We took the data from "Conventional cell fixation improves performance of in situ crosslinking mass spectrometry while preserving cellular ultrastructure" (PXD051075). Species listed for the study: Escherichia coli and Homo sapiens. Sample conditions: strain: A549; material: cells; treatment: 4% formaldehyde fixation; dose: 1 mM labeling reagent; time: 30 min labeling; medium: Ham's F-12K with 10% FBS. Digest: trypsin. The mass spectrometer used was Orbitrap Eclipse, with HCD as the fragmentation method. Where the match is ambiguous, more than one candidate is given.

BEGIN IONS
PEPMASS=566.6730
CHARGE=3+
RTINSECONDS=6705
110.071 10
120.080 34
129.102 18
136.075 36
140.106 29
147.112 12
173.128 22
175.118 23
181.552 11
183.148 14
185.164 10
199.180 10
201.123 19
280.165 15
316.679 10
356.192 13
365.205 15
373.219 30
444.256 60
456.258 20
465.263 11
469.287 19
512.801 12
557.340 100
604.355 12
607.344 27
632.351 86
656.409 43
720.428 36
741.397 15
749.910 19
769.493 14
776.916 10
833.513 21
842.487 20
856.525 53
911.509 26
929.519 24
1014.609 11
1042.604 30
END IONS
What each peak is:
175.118  y1 +R
373.219  y3 +PT
444.256  y4 +A
557.340  y5 +L
656.409  y6 +V
769.493  y7 +L
856.525  y8 +S
469.287  b3 +RK(+56.03)Q
632.351  b4 +Y
316.679  b4^2
365.205  b5^2 +P
842.487  b6 +I
929.519  b7 +S
465.263  b7^2
1042.604  b8 +L
356.192  y3-17
911.509  b7-18
456.258  b7-18^2
512.801  b8-18^2
604.355  a4
1014.609  a8
173.128  int(IS-28)
201.123  int(IS)
136.075  imm(Y)
Possible identities:
* RK(+56.03)QYPISLVLAPTR: highly likely
Calculated mass: 1696.9988 Da
Precursor error: -1.0 ppm
Cleavages seen: 10 of 13
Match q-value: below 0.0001
Stretches of unproven order: R1-Q3, P12-T13